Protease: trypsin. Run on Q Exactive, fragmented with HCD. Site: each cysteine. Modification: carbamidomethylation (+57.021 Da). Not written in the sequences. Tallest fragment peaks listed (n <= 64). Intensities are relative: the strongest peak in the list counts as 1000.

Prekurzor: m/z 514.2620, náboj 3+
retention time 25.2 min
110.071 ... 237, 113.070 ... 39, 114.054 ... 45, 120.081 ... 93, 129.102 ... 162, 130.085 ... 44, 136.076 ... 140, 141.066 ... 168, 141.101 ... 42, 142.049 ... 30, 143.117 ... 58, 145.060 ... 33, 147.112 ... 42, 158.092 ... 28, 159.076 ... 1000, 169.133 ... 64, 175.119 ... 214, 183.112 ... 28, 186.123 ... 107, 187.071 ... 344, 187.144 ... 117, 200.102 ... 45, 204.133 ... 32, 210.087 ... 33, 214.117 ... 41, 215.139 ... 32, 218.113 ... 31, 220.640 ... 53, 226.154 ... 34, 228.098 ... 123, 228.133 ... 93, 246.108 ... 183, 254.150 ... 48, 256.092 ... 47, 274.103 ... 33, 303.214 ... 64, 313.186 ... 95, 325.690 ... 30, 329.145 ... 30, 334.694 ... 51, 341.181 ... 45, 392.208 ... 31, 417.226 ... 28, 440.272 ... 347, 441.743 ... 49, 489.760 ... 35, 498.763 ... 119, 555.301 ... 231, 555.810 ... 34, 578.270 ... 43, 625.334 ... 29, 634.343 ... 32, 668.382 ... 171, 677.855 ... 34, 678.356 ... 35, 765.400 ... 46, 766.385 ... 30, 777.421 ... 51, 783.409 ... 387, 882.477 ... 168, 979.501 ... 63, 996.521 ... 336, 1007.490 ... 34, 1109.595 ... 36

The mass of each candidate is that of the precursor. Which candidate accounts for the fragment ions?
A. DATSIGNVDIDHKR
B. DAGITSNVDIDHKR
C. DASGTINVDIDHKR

C
Tally of matched b and y ions: 15 for A, 15 for B and 18 for C.

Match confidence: 0.99
Assigned peaks: {"y1 +R": 175.119, "y2 +K": 303.214, "y3 +H": 440.272, "y3^2": 220.640, "y4 +D": 555.301, "y5 +I": 668.382, "y5^2": 334.694, "y6 +D": 783.409, "y6^2": 392.208, "y7 +V": 882.477, "y7^2": 441.743, "y8 +N": 996.521, "y8^2": 498.763, "y9 +I": 1109.595, "y11^2 +GT": 634.343, "y12^2 +S": 677.855, "b2 +DA": 187.071, "b3 +S": 274.103, "y1-NH3": 158.092, "y5-H2O^2": 325.690, "y6-H2O": 765.400, "y6-NH3": 766.385, "y8-NH3": 979.501, "y8-H2O^2": 489.760, "y11-H2O^2": 625.334, "b3-H2O": 256.092, "a2": 159.076, "a3": 246.108, "int SG": 145.060, "int NV-CO": 186.123, "int TI-CO": 187.144, "int NV": 214.117, "int TI": 215.139, "int IN": 228.133, "int NVD": 329.145, "imm. H": 110.071, "y12^2 M+1": 678.356}